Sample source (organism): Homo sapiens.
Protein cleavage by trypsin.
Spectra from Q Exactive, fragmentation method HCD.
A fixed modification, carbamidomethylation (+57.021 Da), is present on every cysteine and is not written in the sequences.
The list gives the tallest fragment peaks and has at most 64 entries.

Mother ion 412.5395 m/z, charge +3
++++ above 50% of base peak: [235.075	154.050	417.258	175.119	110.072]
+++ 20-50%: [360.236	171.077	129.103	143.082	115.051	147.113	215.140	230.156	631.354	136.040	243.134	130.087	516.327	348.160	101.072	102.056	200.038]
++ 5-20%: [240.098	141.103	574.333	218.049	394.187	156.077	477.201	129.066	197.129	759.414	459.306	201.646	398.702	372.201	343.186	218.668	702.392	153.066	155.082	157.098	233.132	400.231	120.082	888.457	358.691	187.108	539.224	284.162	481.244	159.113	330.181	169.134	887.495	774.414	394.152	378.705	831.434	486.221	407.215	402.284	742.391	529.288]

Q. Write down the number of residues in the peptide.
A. 9 residues.

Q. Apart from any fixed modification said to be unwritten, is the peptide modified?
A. Yes. To report: oxidation on M2 and a diglycine remnant of ubiquitin on K8.

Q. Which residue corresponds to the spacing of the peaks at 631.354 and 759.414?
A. gap=128.060; residue=glutamine (Q); residue mass=128.059

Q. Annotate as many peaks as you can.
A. 175.119 -> y1, 417.258 -> y2, 516.327 -> y3, 631.354 -> y4, 759.414 -> y5, 888.457 -> y6, 235.075 -> b2, 348.160 -> b3, 477.201 -> b4, 400.231 -> y2-NH3, 742.391 -> y5-NH3, 171.077 -> b2-CH4SO, 284.162 -> b3-CH4SO, 486.221 -> int IEQD, 101.072 -> imm(Q), 102.056 -> imm(E)

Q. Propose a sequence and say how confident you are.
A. SM(ox)IEQDVK(gg)R
Certainty: high
Could also be: nothing close